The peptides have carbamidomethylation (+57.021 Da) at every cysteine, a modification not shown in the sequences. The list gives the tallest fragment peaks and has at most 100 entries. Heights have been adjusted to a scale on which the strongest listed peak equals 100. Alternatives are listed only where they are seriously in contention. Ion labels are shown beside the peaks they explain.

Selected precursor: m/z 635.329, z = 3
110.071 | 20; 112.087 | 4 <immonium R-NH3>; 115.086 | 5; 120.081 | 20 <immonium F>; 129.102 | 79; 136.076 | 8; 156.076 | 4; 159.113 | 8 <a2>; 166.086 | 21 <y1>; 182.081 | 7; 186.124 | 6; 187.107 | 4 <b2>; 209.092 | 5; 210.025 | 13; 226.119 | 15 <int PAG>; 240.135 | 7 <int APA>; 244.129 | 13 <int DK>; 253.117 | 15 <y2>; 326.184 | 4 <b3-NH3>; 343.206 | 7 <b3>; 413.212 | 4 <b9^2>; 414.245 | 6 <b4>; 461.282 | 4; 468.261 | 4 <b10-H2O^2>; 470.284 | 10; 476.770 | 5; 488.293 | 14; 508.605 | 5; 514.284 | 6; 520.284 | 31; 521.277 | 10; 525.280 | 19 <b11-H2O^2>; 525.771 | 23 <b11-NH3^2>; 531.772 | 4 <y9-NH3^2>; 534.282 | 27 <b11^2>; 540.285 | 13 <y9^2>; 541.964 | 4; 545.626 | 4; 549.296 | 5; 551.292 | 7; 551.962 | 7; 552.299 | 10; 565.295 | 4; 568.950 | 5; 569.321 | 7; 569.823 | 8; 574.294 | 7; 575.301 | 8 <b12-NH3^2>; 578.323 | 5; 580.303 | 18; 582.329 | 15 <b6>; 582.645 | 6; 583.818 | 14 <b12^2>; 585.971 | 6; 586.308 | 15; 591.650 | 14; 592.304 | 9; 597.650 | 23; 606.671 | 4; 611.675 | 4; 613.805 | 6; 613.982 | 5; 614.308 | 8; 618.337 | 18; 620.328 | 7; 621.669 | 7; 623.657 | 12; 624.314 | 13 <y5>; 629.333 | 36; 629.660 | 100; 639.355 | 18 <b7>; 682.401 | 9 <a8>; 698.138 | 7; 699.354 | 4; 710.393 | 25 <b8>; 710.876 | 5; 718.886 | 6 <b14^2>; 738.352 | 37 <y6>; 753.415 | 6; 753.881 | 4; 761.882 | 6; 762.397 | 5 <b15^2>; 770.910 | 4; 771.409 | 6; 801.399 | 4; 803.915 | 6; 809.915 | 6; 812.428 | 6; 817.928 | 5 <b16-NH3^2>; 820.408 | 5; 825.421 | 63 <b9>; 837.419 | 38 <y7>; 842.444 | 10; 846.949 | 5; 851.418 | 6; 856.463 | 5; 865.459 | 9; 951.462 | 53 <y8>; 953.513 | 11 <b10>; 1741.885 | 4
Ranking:
1) SVRAPAGADKNVNRSQSF - firm, 99%
PTMs: none | Chemical formula: C79H130N28O27 | Monoisotopic mass: 1902.9660 Da | Share of listed intensity explained: 43% | Backbone bonds with an ion: 15 of 17 | Observed mass: 1902.965 Da | Residues whose order the peaks leave open: S1-V2, P5-A6

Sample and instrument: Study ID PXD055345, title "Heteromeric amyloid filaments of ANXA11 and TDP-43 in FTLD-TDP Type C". In terms of species, the sample is from Homo sapiens. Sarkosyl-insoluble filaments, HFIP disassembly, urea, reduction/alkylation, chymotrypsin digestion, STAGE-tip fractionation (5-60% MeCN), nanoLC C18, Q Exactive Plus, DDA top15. Sample conditions: material: prefrontal cortex, sarkosyl-insoluble filament extract; clinical group: FTLD-TDP type C; extract: sarkosyl-insoluble, chymotrypsin digest; fraction: 3. Proteolysis was carried out with chymotrypsin. Note that the data were acquired on Q Exactive Plus with HCD fragmentation.